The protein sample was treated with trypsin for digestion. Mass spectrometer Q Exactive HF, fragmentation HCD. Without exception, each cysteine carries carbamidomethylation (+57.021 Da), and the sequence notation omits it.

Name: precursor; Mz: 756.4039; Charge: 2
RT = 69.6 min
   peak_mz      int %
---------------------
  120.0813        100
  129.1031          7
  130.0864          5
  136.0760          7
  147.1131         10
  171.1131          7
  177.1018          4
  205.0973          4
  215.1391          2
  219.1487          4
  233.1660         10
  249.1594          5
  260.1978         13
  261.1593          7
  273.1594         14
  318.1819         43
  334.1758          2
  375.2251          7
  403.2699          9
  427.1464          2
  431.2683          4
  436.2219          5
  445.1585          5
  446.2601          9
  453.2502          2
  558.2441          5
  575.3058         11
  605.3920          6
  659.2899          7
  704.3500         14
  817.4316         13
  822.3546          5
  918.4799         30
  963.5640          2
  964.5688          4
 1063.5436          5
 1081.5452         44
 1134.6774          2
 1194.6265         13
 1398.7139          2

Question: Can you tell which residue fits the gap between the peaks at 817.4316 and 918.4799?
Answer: Subtraction gives 101.0483, which matches the residue mass of threonine (T) (101.0477).

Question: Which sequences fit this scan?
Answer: LGFLYTLEEADIK
ID confidence: confident, 99%

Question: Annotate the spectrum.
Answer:
- imm(F), 120.08
- y1-H2O, 129.10
- y1-NH3, 130.09
- imm(Y), 136.08
- y1, 147.11
- b2, 171.11
- internal GF-CO, 177.10
- internal GF, 205.10
- internal TL, 215.14
- internal FL-CO, 233.17
- y2, 260.20
- internal FL, 261.16
- b3, 318.18
- y3, 375.23
- a4, 403.27
- b4, 431.27
- internal EEAD, 445.16
- y4, 446.26
- y5, 575.31
- y6, 704.35
- y7, 817.43
- y8, 918.48
- y9, 1081.55
- y10, 1194.63
- y12, 1398.71